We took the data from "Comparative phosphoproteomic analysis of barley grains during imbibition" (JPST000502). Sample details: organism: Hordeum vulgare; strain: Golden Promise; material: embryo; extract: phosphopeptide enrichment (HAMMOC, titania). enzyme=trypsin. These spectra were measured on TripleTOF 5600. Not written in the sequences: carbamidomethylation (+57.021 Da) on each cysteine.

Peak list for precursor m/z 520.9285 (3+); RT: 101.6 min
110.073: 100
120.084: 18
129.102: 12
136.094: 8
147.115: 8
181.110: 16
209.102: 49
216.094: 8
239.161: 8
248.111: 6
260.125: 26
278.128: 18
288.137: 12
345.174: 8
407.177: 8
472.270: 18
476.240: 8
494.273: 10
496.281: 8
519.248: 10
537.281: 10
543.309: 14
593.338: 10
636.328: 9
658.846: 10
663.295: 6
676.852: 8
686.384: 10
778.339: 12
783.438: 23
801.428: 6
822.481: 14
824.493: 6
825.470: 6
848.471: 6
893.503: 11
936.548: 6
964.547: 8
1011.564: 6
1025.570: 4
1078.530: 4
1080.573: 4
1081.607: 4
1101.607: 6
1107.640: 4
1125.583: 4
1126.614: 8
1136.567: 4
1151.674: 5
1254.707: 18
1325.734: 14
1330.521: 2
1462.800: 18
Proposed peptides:
1) HAS(+79.97)FVRPPLNNTK (prob. 99%)
Modifications: phosphorylation on S3
Elemental formula: C66H106N21O21P
Precursor mass error: +1.7 ppm
Matched intensity: 56%
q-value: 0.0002
Precursor neutral mass: 1559.764 Da
Fragment ions:
110.07	immonium H
209.10	b2
783.44	y7
120.08	immonium F
278.13	b3-H3PO4
1254.71	y11-H3PO4
181.11	a2
1325.73	y12-H3PO4
129.10	y1-H2O
778.34	b6
593.34	y10++
494.27	b9-H3PO4++
658.85	b12-H3PO4++
686.38	y6
147.12	y1
345.17	y3-NH3
476.24	y4
676.85	y11++
1101.61	b10-H3PO4